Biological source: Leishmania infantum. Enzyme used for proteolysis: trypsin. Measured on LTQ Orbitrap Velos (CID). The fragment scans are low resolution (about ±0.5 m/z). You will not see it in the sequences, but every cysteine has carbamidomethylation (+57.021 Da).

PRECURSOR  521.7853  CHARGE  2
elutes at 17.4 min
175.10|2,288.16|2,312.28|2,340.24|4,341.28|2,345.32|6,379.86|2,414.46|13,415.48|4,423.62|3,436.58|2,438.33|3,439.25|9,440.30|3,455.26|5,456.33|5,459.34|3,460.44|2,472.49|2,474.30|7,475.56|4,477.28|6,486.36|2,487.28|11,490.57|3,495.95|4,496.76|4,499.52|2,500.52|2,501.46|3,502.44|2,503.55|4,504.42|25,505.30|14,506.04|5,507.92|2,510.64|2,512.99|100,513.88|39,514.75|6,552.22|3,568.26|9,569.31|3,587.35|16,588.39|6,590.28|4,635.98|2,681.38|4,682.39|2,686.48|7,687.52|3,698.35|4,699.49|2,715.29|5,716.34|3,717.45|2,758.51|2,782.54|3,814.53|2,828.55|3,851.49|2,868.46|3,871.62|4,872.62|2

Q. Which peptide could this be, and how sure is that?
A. GNGGAVLEGIR [0.99]

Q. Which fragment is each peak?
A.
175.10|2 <y1>,288.16|2 <?>,312.28|2 <?>,340.24|4 <b5-NH3>,341.28|2 <?>,345.32|6 <y3>,379.86|2 <?>,414.46|13 <?>,415.48|4 <?>,423.62|3 <?>,436.58|2 <?>,438.33|3 <b6-H2O>,439.25|9 <b6-NH3>,440.30|3 <b6-NH3 iso1>,455.26|5 <?>,456.33|5 <?>,459.34|3 <?>,460.44|2 <?>,472.49|2 <?>,474.30|7 <y4>,475.56|4 <?>,477.28|6 <?>,486.36|2 <?>,487.28|11 <?>,490.57|3 <?>,495.95|4 <?>,496.76|4 <?>,499.52|2 <?>,500.52|2 <?>,501.46|3 <?>,502.44|2 <?>,503.55|4 <?>,504.42|25 <?>,505.30|14 <?>,506.04|5 <?>,507.92|2 <?>,510.64|2 <?>,512.99|100 <p-H2O(2+)>,513.88|39 <?>,514.75|6 <?>,552.22|3 <?>,568.26|9 <?>,569.31|3 <?>,587.35|16 <y5>,588.39|6 <y5 iso1>,590.28|4 <?>,635.98|2 <?>,681.38|4 <b8-NH3>,682.39|2 <b8-NH3 iso1>,686.48|7 <y6>,687.52|3 <y6 iso1>,698.35|4 <b8>,699.49|2 <?>,715.29|5 <?>,716.34|3 <?>,717.45|2 <?>,758.51|2 <?>,782.54|3 <?>,814.53|2 <y8>,828.55|3 <?>,851.49|2 <b10-NH3>,868.46|3 <b10>,871.62|4 <y9>,872.62|2 <y9 iso1>

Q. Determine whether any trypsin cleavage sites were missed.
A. No missed cleavages.